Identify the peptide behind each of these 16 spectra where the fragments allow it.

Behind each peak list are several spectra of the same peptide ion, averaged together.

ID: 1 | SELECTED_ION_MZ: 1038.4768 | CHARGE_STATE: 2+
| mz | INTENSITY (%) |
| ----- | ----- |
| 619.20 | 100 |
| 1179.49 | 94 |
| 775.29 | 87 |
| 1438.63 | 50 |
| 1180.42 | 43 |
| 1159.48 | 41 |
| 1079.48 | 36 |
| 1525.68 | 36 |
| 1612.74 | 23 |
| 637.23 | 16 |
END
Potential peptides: {"TTSSSSSASTTTTTGVEEDVK": "fairly confident"}
PTMs: none; Elemental formula: C81H138N22O41; Matched intensity: 82%
Interpreted peaks:
619.20,y5
775.29,y7
1179.49,y11
1438.63,y14
1525.68,y15
1612.74,y16
1180.42,y11 13C

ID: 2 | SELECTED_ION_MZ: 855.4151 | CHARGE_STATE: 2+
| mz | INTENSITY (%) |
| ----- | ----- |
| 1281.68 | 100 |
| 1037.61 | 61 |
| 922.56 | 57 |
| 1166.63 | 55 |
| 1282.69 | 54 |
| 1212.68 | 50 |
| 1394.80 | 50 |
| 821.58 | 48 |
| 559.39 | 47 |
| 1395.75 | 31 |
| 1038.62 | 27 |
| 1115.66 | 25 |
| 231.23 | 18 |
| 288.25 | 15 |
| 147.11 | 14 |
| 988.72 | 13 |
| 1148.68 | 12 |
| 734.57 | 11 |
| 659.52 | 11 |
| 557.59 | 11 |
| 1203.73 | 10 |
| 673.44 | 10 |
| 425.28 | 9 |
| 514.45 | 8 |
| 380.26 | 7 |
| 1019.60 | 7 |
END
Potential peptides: {"SEVLDEDTYVAAIER": "confident"}
PTMs: none; Elemental formula: C73H116N18O29; Matched intensity: 75%
Interpreted peaks:
559.39,y5
821.58,y7
922.56,y8
1037.61,y9
1166.63,y10
1281.68,y11
1394.80,y12
673.44,b6
1019.60,y9-H2O
1148.68,y10-H2O
288.25,a3
1038.62,y9 13C
1282.69,y11 13C
1395.75,y12 13C

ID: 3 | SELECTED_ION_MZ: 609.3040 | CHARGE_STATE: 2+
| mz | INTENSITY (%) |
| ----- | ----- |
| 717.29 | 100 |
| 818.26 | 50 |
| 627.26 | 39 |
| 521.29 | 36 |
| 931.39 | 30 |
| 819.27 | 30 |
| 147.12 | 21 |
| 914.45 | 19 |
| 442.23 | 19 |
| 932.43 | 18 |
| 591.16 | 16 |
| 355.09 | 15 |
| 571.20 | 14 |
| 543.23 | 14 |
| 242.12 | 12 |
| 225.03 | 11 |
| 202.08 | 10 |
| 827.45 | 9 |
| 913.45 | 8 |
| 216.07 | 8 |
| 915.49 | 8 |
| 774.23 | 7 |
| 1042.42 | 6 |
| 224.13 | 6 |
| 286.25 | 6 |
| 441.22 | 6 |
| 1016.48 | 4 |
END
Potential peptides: {"SAQLTPTNEEK": "fairly confident"}
PTMs: none; Elemental formula: C50H84N14O21; Matched intensity: 61%
Interpreted peaks:
147.12,y1
717.29,y6
818.26,y7
931.39,y8
913.45,y8-H2O
1042.42,y9-NH3
521.29,y9-H2O++
914.45,y8-NH3 or a9
819.27,y7 13C
932.43,y8 13C

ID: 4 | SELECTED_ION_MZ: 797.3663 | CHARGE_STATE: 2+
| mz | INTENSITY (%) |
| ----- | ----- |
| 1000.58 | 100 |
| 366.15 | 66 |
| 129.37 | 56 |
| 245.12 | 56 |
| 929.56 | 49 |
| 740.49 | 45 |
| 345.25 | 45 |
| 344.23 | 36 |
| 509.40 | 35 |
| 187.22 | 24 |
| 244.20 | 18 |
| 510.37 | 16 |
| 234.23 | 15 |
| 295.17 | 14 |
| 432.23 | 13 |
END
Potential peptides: {"SYDEVAIC[Carbamidomethyl]FFNTK": "fairly confident"}
PTMs: carbamidomethylation on C8; Elemental formula: C72H104N16O23S; Matched intensity: 71%
Interpreted peaks:
509.40,y4
929.56,y7
1000.58,y8
366.15,b3
129.37,y1-H2O
344.23,y3-H2O
345.25,y3-NH3
234.23,b2-NH3
510.37,y4 13C

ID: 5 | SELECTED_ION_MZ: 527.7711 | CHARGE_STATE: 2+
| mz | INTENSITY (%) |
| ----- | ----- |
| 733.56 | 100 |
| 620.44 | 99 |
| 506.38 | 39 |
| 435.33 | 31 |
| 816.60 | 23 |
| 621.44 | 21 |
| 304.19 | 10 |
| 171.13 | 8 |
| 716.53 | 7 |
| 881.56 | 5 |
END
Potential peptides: {"SSM[Oxidation]LNALFR": "confident"}
PTMs: oxidation on M3; Elemental formula: C45H75N13O14S; Matched intensity: 88%
Interpreted peaks:
506.38,y4
620.44,y5
733.56,y6
304.19,b3-H2O
435.33,y3 or b4
621.44,y5 13C

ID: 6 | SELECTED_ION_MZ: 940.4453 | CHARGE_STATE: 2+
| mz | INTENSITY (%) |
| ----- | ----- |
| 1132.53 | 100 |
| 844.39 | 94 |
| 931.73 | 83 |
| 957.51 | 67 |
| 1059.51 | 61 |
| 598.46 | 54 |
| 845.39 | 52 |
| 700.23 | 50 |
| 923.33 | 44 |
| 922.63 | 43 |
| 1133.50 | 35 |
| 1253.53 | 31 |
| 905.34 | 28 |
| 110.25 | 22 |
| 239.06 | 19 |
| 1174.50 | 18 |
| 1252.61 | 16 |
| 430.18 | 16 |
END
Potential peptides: {"SDYDFGHTLHANHLPR": "fairly confident"}
PTMs: none; Elemental formula: C83H118N26O25; Matched intensity: 61%; Protein: Protein disulfide-isomerase (PDI, P52588)
Interpreted peaks:
844.39,y7
957.51,y8
598.46,y10++
1252.61,y11
700.23,y12++
923.33,b8
905.34,b8-H2O
931.73,parent-H2O++
110.25,imm(H)
845.39,y7 13C

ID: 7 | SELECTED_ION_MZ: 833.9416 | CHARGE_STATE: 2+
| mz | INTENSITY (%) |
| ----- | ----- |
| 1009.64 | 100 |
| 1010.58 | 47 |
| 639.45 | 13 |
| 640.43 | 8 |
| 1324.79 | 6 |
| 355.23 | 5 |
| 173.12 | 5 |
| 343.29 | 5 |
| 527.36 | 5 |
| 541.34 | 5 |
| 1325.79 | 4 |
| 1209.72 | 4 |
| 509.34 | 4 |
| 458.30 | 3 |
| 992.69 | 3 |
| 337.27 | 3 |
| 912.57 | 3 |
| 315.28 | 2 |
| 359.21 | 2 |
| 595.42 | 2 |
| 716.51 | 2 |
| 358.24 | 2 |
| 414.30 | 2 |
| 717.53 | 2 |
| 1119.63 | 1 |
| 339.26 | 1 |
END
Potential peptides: {"TAAVDSIPSSVPGAAAPR": "fairly confident"}
PTMs: none; Elemental formula: C71H119N21O25; Matched intensity: 79%
Interpreted peaks:
414.30,y4
639.45,y7
912.57,y10
1009.64,y11
1209.72,y13
173.12,b2
458.30,b5
992.69,y11-NH3
527.36,b6-H2O
315.28,a4
1010.58,y11 13C

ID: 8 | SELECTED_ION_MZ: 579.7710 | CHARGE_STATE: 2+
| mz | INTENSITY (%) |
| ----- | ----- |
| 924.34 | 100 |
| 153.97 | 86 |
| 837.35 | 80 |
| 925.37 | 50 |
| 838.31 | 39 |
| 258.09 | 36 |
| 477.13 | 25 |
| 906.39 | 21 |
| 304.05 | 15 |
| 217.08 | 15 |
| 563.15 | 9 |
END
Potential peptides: {"SM[Oxidation]SPSEYLTK": "tentative"}
Interpreted peaks:
837.35,y7
924.34,y8
906.39,y8-H2O
217.08,b2-H2O
304.05,b3-H2O
838.31,y7 13C
925.37,y8 13C

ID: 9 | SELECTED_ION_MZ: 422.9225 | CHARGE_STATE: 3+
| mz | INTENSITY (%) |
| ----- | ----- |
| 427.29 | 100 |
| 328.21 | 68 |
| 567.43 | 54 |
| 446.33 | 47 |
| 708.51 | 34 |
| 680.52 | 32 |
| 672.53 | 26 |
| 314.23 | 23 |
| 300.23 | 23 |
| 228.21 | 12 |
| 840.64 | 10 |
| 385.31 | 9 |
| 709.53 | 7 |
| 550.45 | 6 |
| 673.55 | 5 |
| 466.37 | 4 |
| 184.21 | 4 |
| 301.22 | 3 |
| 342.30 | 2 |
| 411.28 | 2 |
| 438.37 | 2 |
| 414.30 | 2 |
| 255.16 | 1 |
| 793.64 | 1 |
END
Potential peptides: {"RNGVPALIAEVK": "fairly confident"}
PTMs: none; Elemental formula: C56H99N17O16; Matched intensity: 70%
Interpreted peaks:
446.33,y4
672.53,y6
840.64,y8
328.21,b3
427.29,b4
708.51,b7
411.28,b8++
228.21,y2-H2O
300.23,a3
673.55,y6 13C
709.53,b7 13C

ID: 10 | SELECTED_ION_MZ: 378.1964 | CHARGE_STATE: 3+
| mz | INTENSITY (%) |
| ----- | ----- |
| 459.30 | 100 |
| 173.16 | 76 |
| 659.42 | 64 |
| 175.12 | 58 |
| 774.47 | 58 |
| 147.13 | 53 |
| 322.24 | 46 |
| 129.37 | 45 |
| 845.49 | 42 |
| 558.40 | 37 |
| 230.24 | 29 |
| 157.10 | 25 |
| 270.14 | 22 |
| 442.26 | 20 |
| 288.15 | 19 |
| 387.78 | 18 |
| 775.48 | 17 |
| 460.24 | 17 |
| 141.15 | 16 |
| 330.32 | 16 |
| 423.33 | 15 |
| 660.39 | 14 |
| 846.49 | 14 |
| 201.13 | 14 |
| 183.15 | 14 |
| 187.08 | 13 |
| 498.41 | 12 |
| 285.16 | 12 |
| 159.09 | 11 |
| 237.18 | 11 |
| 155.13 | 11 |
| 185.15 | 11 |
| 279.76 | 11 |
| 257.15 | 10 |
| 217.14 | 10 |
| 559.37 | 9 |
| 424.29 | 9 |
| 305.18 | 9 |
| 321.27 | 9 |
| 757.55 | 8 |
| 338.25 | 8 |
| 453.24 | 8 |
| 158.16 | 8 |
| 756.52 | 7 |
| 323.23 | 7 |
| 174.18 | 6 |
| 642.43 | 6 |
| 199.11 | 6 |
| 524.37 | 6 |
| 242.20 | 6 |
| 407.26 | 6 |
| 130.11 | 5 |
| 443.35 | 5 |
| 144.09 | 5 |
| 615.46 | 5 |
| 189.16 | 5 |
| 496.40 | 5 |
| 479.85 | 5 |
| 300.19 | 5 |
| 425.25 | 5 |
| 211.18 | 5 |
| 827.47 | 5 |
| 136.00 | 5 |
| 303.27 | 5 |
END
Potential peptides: {"SSLADTVHFR": "confident"}
PTMs: none; Elemental formula: C49H77N15O16; Matched intensity: 64%
Interpreted peaks:
322.24,y2
459.30,y3
230.24,y3++
558.40,y4
659.42,y5
330.32,y5++
774.47,y6
387.78,y6++
845.49,y7
423.33,y7++
305.18,y2-NH3
442.26,y3-NH3
642.43,y5-NH3
321.27,y5-H2O++
827.47,y7-H2O
270.14,b3-H2O
147.13,a2
157.10,b2-H2O or y1-H2O
175.12,y1 or b2
288.15,b3 or b6++
443.35,y3-NH3 13C
460.24,y3 13C
559.37,y4 13C
660.39,y5 13C
775.48,y6 13C
846.49,y7 13C

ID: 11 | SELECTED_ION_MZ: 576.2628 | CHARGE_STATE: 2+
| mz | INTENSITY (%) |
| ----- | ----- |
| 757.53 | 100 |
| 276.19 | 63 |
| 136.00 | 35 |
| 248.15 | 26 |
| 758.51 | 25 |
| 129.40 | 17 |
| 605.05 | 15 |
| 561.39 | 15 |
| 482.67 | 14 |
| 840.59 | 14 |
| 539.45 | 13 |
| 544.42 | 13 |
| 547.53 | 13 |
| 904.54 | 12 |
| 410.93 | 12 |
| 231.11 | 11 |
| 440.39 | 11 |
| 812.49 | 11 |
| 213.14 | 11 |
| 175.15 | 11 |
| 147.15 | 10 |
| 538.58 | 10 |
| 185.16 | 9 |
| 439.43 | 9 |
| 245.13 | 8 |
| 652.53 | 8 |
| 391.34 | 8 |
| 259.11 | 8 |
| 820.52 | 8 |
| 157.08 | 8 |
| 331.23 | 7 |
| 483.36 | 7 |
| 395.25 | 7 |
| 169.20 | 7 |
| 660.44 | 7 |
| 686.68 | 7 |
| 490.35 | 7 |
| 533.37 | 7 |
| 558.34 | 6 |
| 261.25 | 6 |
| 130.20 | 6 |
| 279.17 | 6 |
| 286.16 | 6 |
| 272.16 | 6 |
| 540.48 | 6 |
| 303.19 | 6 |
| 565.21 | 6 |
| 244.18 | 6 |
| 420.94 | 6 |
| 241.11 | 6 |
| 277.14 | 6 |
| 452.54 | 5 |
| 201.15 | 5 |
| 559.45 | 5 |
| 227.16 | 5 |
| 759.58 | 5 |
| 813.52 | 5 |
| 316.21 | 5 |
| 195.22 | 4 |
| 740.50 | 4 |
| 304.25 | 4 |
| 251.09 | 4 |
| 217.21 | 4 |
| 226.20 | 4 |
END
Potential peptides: {"SC[Carbamidomethyl]M[Oxidation]PVAVDTR": "confident"}
PTMs: carbamidomethylation on C2 and oxidation on M3; Elemental formula: C45H78N14O17S2; Matched intensity: 43%
Interpreted peaks:
175.15,y1
276.19,y2
391.34,y3
490.35,y4
561.39,y5
660.44,y6
757.53,y7
904.54,y8
248.15,b2
395.25,b3
544.42,y5-NH3
740.50,y7-NH3
231.11,b2-NH3
758.51,y7 13C

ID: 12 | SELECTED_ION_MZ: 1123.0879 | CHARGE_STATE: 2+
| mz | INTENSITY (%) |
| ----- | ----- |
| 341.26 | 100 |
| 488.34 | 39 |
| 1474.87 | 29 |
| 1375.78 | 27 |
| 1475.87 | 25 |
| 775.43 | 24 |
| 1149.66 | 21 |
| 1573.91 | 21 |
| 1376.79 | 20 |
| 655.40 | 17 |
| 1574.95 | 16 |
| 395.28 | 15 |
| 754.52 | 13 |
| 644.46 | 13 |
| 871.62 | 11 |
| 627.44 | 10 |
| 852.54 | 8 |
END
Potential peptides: {"SPPINYVVNISSNMQIFPPK": "fairly confident"}
PTMs: none; Elemental formula: C103H161N25O29S; Matched intensity: 84%
Interpreted peaks:
341.26,y3
488.34,y4
1375.78,y12
1474.87,y13
1573.91,y14
395.28,b4
655.40,b6-NH3
754.52,b7-NH3
852.54,b8-H2O
644.46,a6
1376.79,y12 13C
1475.87,y13 13C
1574.95,y14 13C

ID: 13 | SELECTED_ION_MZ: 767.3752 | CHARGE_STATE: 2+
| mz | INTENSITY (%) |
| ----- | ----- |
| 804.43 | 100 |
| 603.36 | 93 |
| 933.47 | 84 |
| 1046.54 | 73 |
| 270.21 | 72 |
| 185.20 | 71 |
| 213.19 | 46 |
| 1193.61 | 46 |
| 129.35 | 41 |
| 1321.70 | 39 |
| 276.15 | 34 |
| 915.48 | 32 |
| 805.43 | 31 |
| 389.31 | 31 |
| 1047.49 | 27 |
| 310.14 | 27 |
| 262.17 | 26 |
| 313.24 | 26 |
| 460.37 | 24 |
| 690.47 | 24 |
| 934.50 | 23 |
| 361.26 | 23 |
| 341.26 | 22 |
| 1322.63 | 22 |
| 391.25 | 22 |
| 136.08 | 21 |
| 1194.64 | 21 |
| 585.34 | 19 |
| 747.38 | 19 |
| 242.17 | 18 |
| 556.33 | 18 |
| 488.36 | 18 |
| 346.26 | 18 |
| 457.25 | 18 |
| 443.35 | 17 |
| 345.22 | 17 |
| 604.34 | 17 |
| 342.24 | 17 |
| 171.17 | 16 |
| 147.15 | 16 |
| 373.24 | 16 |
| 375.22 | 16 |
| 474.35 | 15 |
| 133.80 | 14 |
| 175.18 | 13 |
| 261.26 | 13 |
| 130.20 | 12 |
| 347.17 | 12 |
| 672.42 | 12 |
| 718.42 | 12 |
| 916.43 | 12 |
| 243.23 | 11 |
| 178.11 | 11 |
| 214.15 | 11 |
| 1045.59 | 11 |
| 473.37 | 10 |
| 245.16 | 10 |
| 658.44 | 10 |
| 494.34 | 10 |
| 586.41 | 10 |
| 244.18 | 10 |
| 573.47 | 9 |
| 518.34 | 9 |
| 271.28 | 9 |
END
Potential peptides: {"VLGAFLEGGSPDEN[Deamidated]K": "confident"}
PTMs: deamidation on N14; Elemental formula: C67H104N16O25; Matched intensity: 66%
Interpreted peaks:
147.15,y1
262.17,y2
391.25,y3
603.36,y5
690.47,y6
747.38,y7
804.43,y8
933.47,y9
1046.54,y10
1193.61,y11
1321.70,y13
213.19,b2
270.21,b3
341.26,b4
488.36,b5
245.16,y2-NH3
373.24,y3-H2O
585.34,y5-H2O
672.42,y6-H2O
185.20,a2
242.17,a3
313.24,a4
460.37,a5
573.47,a6
586.41,y5-H2O 13C
604.34,y5 13C
805.43,y8 13C
934.50,y9 13C
1047.49,y10 13C
1194.64,y11 13C
1322.63,y13 13C

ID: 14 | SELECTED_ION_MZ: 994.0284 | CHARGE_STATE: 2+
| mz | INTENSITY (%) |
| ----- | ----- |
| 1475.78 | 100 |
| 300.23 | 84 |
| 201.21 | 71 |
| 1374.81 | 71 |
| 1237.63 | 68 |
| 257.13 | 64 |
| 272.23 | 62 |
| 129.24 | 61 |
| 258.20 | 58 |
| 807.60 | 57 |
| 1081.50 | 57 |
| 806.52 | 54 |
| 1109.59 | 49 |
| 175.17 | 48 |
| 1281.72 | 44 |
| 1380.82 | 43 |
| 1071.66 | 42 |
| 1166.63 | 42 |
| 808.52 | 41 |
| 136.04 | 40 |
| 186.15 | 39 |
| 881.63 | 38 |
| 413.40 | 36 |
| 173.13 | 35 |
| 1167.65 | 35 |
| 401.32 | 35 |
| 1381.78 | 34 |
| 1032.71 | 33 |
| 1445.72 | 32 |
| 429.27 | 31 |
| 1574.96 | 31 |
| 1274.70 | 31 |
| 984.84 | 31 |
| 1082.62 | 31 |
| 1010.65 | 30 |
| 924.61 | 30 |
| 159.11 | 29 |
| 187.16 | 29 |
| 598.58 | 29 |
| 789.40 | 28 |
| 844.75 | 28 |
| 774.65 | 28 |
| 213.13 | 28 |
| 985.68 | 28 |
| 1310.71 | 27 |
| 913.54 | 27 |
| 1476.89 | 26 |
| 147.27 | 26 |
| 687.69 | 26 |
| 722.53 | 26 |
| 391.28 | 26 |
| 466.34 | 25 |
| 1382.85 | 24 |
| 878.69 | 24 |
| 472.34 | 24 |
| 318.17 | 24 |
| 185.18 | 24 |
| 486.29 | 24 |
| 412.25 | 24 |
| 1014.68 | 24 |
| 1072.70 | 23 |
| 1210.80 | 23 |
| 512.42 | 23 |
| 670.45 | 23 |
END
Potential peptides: {"TVVLVTHQVEFLTETDR": "confident"}
PTMs: none; Elemental formula: C88H143N23O29; Matched intensity: 38%
Interpreted peaks:
175.17,y1
391.28,y3
881.63,y7
1010.65,y8
1109.59,y9
1237.63,y10
1374.81,y11
1475.78,y12
1574.96,y13
844.75,y14++
201.21,b2
300.23,b3
413.40,b4
512.42,b5
878.69,b8
173.13,a2
272.23,a3
722.53,a7
984.84,parent-H2O++
1476.89,y12 13C

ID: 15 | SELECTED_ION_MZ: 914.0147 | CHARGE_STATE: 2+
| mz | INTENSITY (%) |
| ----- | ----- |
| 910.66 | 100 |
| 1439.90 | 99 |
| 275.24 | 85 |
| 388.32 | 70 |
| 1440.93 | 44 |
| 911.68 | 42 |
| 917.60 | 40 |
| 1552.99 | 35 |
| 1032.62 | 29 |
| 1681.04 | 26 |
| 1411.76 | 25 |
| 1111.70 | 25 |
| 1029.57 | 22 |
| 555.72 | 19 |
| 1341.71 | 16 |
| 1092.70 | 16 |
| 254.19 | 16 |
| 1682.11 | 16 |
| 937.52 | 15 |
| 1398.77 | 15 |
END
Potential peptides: {"RILAILDDLSAEELGAK": "fairly confident"}
PTMs: none; Elemental formula: C80H139N21O27; Matched intensity: 80%
Interpreted peaks:
275.24,y3
388.32,y4
917.60,y9
1032.62,y10
910.66,b8
1439.90,b13
1552.99,b14
1681.04,b16
1092.70,b10-H2O
911.68,b8 13C
1440.93,b13 13C
1682.11,b16 13C

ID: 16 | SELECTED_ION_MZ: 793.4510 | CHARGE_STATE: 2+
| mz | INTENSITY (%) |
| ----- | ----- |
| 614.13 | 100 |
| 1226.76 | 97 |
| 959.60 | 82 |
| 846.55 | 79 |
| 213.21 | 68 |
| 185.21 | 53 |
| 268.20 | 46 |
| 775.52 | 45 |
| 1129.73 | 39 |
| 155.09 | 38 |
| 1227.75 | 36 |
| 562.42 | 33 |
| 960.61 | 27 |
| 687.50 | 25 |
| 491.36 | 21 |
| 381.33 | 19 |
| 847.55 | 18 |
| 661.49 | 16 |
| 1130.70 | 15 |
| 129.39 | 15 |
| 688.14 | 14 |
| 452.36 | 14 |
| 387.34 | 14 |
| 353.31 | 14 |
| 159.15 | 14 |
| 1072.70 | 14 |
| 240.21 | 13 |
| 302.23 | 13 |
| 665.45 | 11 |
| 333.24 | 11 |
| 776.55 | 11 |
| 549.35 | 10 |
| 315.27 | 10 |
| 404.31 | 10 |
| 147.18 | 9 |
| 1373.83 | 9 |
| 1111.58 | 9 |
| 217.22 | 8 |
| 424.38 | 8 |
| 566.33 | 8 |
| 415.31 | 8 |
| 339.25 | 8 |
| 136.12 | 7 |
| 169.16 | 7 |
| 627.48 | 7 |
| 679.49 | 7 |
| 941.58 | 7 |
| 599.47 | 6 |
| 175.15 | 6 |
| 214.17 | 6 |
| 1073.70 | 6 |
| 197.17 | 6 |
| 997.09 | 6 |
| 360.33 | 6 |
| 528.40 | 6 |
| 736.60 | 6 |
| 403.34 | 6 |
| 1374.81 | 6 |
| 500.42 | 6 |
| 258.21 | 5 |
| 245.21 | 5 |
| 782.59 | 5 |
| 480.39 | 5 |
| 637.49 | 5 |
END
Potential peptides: {"VLFPGILANVASAGEK": "confident"}
PTMs: none; Elemental formula: C73H120N18O21; Matched intensity: 72%
Interpreted peaks:
147.18,y1
333.24,y3
404.31,y4
491.36,y5
562.42,y6
661.49,y7
775.52,y8
846.55,y9
959.60,y10
480.39,y10++
1072.70,y11
1129.73,y12
1226.76,y13
614.13,y13++
1373.83,y14
687.50,y14++
213.21,b2
360.33,b3
627.48,b6
258.21,y2-H2O
315.27,y3-H2O
387.34,y4-NH3
941.58,y10-H2O
185.21,a2
599.47,a6
776.55,y8 13C
847.55,y9 13C
960.61,y10 13C
1073.70,y11 13C
1130.70,y12 13C
1227.75,y13 13C
1374.81,y14 13C

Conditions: The sample originates from Zea mays. How were the ions fragmented? By HCD. Fragment masses are of low resolution, good to about 0.5 m/z.